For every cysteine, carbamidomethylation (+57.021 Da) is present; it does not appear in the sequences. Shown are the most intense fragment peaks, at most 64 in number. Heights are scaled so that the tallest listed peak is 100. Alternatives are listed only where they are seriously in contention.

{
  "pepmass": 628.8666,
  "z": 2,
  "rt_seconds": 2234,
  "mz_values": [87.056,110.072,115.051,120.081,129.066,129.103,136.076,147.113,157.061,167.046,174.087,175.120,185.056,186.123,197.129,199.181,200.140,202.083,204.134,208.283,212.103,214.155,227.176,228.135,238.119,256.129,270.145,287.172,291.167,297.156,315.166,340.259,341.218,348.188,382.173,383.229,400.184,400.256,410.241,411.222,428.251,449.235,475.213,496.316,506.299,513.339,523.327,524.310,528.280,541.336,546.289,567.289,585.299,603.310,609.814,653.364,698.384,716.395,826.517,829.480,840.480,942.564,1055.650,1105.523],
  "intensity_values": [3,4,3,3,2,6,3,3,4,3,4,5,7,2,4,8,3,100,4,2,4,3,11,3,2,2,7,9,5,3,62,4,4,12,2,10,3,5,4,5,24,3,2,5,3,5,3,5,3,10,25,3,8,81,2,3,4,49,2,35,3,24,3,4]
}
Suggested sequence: SNILLIGPTGSGK 99%
Modified residues: none
Calculated monoisotopic mass: 1255.7136 Da
Precursor error: +4.0 ppm
Share of listed intensity explained: 86%
Backbone bonds with an ion: 11 of 12
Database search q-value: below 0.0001
Precursor neutral mass: 1255.719 Da
Residues the ladder does not order: S1-N2
Assignments: {"b2": 202.083, "y7": 603.310, "b3": 315.166, "y8": 716.395, "y9": 829.480, "y6": 546.289, "b4": 428.251, "y10": 942.564, "y4": 348.188, "internal-IL": 227.176, "b5": 541.336, "a3": 287.172, "internal-IL-CO": 199.181, "y7-H2O": 585.299, "b2-NH3": 185.056, "y1-H2O": 129.103, "b4-NH3": 411.222, "y3": 291.167, "b5-NH3": 524.310, "a4": 400.256, "a5": 513.339, "a2": 174.087, "y8-H2O": 698.384, "b4-H2O": 410.241, "internal-NIL": 341.218, "internal-ILL": 340.259, "y2": 204.134, "y5": 449.235, "y6-H2O": 528.280, "internal-NI": 228.135, "b3-H2O": 297.156, "y11": 1055.650, "imm N": 87.056, "internal-NI-CO": 200.140, "internal-PTGSG": 400.184, "y1": 147.113, "b5-H2O": 523.327, "y2-H2O": 186.123, "internal-GPT-H2O": 238.119, "internal-GPT": 256.129}

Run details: The material is from Burkholderia sp. H5.7(2011). Experimental condition: strain: SRS-46; genome: SAMN08567954; material: cells; treatment: untreated (no uranium); dose: 0 µM uranium; time: 1 day; medium: 4 M medium with 0.04% yeast extract. Enzymatic digestion was performed using trypsin. MS instrument: Q Exactive.